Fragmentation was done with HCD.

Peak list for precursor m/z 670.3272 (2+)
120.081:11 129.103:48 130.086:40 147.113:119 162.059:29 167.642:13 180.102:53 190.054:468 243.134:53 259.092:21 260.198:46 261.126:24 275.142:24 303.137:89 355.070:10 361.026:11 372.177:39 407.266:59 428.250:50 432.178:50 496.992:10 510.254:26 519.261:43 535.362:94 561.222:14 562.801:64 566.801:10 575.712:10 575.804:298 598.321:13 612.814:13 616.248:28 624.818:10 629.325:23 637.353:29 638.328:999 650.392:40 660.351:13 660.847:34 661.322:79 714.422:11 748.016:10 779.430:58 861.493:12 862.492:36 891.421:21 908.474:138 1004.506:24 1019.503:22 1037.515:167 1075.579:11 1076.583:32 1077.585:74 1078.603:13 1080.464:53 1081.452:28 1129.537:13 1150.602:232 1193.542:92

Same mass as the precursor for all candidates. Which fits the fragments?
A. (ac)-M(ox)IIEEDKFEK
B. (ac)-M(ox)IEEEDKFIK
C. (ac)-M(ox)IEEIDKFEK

Answer: B
How many b and y ions match? 8 for A, 17 for B and 12 for C.

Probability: 0.99
Interpreted peaks:
  120.081 imm F
  129.103 y1-H2O
  130.086 y1-NH3
  147.113 y1
  162.059 a1
  190.054 b1
  243.134 int(IE)
  259.092 int(EE)
  260.198 y2
  275.142 a2
  303.137 b2
  372.177 int(IEE)
  407.266 y3
  432.178 b3
  510.254 y8-H2O^2
  519.261 y8^2
  535.362 y4
  561.222 b4
  566.801 y9-H2O^2
  575.804 y9^2
  638.328 parent-CH4SO^2
  650.392 y5
  661.322 parent-H2O^2
  779.430 y6
  908.474 y7
  1019.503 y8-H2O
  1037.515 y8
  1080.464 b8
  1129.537 b9-CH4SO
  1150.602 y9
  1193.542 b9